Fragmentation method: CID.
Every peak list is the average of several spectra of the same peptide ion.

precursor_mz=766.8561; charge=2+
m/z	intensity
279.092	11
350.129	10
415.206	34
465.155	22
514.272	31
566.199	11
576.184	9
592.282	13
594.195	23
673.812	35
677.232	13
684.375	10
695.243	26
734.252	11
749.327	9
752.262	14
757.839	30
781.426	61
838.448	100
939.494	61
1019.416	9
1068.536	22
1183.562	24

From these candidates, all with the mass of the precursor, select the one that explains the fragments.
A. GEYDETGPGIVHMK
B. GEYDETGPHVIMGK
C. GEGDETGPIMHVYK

It's A: GEYDETGPGIVHMK. The b and y ion matches total 16 for A, 13 for B and 1 for C.

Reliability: 0.99
Fragment matches: 279.092 is internal-YD, 350.129 is b3, 415.206 is y3, 465.155 is b4, 514.272 is y4, 566.199 is a5, 576.184 is b5-H2O, 592.282 is y11(2+), 594.195 is b5, 673.812 is y12(2+), 677.232 is b6-H2O, 684.375 is y6, 695.243 is b6, 734.252 is b7-H2O, 752.262 is b7, 757.839 is precursor-H2O(2+), 781.426 is y7, 838.448 is y8, 939.494 is y9, 1019.416 is b10, 1068.536 is y10, 1183.562 is y11